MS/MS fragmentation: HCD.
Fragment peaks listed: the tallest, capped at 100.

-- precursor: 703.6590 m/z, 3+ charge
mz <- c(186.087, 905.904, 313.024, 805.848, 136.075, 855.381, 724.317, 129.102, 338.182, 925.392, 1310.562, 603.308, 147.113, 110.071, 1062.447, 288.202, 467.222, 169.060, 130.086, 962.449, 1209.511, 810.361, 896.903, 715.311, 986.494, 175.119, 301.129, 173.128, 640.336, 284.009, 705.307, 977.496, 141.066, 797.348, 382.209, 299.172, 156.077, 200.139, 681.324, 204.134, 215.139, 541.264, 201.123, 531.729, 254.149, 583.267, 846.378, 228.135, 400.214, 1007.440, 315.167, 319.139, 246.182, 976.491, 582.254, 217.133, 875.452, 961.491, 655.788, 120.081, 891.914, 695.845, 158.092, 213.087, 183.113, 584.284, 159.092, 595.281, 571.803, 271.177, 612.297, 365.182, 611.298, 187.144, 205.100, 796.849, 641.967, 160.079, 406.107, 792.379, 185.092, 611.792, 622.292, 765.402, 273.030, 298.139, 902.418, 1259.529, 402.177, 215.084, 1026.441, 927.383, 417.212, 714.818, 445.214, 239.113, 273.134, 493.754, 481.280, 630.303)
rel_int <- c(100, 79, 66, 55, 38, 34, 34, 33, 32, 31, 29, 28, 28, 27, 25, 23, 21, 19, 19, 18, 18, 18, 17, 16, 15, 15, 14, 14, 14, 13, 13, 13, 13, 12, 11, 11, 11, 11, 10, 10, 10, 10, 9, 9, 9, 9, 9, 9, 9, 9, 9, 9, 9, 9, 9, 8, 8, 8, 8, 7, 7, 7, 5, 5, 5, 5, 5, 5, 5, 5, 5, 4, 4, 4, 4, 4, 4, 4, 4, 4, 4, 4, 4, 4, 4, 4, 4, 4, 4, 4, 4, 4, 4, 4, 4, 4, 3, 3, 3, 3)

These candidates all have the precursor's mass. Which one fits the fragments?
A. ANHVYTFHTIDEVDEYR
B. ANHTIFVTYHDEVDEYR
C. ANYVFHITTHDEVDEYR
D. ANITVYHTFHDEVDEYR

D. For the b and y ions, the match counts are 10 for A, 12 for B, 13 for C and 20 for D.

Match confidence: near certain
Fragment annotation: 175.119 -> y1, 338.182 -> y2, 467.222 -> y3, 582.254 -> y4, 681.324 -> y5, 810.361 -> y6, 925.392 -> y7, 1062.447 -> y8, 531.729 -> y8^2, 1209.511 -> y9, 1310.562 -> y10, 655.788 -> y10^2, 724.317 -> y11^2, 805.848 -> y12^2, 855.381 -> y13^2, 905.904 -> y14^2, 962.449 -> y15^2, 641.967 -> y15^3, 186.087 -> b2, 299.172 -> b3, 400.214 -> b4, 715.311 -> y11-18^2, 796.849 -> y12-18^2, 846.378 -> y13-18^2, 896.903 -> y14-18^2, 169.060 -> b2-17, 382.209 -> b4-18, 481.280 -> b5-18, 584.284 -> b10-17^2, 158.092 -> a2, 271.177 -> a3, 173.128 -> int(TV-28), 183.113 -> int(TV-18), 187.144 -> int(IT-28), 200.139 -> int(NI-28), 201.123 -> int(TV), 215.139 -> int(IT), 228.135 -> int(NI), 239.113 -> int(HT), 273.134 -> int(YH-28), 301.129 -> int(YH), 402.177 -> int(YHT), 110.071 -> immonium H, 120.081 -> immonium F, 136.075 -> immonium Y